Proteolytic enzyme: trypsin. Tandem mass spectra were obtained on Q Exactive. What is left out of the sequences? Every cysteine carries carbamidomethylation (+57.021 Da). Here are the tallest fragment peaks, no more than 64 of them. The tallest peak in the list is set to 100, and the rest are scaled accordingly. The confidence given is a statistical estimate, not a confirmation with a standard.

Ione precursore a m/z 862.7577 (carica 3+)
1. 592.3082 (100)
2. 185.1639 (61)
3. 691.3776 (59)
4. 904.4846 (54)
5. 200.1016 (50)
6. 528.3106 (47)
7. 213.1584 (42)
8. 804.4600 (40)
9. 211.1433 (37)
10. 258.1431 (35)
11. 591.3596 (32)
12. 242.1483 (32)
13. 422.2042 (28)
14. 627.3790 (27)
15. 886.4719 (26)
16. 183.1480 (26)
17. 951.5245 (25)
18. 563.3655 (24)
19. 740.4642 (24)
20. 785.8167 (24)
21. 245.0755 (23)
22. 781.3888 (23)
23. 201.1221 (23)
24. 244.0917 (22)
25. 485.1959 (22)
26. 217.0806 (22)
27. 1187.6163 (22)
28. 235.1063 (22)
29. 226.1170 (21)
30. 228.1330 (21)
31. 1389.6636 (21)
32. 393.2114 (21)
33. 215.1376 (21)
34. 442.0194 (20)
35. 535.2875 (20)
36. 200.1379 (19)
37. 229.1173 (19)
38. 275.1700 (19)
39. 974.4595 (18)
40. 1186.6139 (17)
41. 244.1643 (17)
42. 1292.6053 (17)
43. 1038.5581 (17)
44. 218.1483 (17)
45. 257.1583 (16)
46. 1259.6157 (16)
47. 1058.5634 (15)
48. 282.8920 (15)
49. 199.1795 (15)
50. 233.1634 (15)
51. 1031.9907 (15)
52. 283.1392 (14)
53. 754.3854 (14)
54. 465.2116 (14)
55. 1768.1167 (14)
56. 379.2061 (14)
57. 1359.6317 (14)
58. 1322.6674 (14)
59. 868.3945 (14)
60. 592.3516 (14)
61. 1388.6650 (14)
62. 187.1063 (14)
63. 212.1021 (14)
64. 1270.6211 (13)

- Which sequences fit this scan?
  - LVLQHPDTPGQSDCSFLVGLM[Oxidation]QK	confident

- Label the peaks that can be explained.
  185.1639: a2; 213.1584: b2; 257.1583: y2-H2O; 258.1431: y2-NH3; 275.1700: y2; 283.1392: PGQ internal; 379.2061: LQH internal; 422.2042: y3; 485.1959: PGQSD internal; 528.3106: y5-CH4SO; 535.2875: y4; 563.3655: a5; 591.3596: b5; 592.3082: y5; 627.3790: y6-CH4SO; 691.3776: y6; 740.4642: y7-CH4SO; 804.4600: y7; 886.4719: b8-H2O; 904.4846: b8; 951.5245: y8; 1038.5581: y9; 1058.5634: b10; 1186.6139: b11; 1187.6163: b11 isotope; 1388.6650: b13; 1389.6636: b13 isotope

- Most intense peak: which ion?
  Ion y5 is the peak at m/z 592.3082: the last 5 residues (GLMQK), charge 1+.

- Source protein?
  Calpain-1 catalytic subunit (CAPN1, A0A671V5F1), residues 395 to 417 (other genes whose proteins hold it: 1).